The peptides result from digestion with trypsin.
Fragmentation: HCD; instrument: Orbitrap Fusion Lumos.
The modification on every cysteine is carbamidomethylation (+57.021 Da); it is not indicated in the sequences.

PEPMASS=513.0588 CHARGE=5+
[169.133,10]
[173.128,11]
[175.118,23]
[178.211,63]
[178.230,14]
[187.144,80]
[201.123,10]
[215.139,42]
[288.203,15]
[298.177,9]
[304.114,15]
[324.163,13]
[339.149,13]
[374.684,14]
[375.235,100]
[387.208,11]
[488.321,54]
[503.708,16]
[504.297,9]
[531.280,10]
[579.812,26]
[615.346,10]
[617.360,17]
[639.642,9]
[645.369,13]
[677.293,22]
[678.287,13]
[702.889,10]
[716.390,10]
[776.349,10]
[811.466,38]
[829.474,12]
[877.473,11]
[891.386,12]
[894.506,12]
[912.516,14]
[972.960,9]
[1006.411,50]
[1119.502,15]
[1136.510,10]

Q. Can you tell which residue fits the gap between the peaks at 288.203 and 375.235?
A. The spacing of 87.032 matches serine (S), whose residue mass is 87.032.

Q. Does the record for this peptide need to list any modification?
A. Yes, this peptide carries a diglycine remnant of ubiquitin on K10.

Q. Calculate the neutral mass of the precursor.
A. 2560.258 Da, calculated as (m/z − 1.00728) × 5.

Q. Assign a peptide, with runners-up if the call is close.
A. FEREDVDDIK[+114.0429]VHSPYEISIR (99%)

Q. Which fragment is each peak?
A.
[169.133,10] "?"
[173.128,11] "int. IS-CO"
[175.118,23] "y1"
[178.211,63] "?"
[178.230,14] "?"
[187.144,80] "?"
[201.123,10] "int. IS"
[215.139,42] "?"
[288.203,15] "y2"
[298.177,9] "?"
[304.114,15] "?"
[324.163,13] "?"
[339.149,13] "b5++"
[374.684,14] "?"
[375.235,100] "y3"
[387.208,11] "?"
[488.321,54] "y4"
[503.708,16] "b8++"
[504.297,9] "?"
[531.280,10] "?"
[579.812,26] "?"
[615.346,10] "?"
[617.360,17] "y5"
[639.642,9] "?"
[645.369,13] "?"
[677.293,22] "b5"
[678.287,13] "?"
[702.889,10] "?"
[716.390,10] "?"
[776.349,10] "b6"
[811.466,38] "?"
[829.474,12] "?"
[877.473,11] "y7"
[891.386,12] "b7"
[894.506,12] "?"
[912.516,14] "?"
[972.960,9] "b15++"
[1006.411,50] "b8"
[1119.502,15] "b9"
[1136.510,10] "?"

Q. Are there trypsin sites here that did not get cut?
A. 1 (after R3).

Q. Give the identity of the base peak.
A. m/z 375.235 = y3; the last 3 residues (SIR), charge 1+.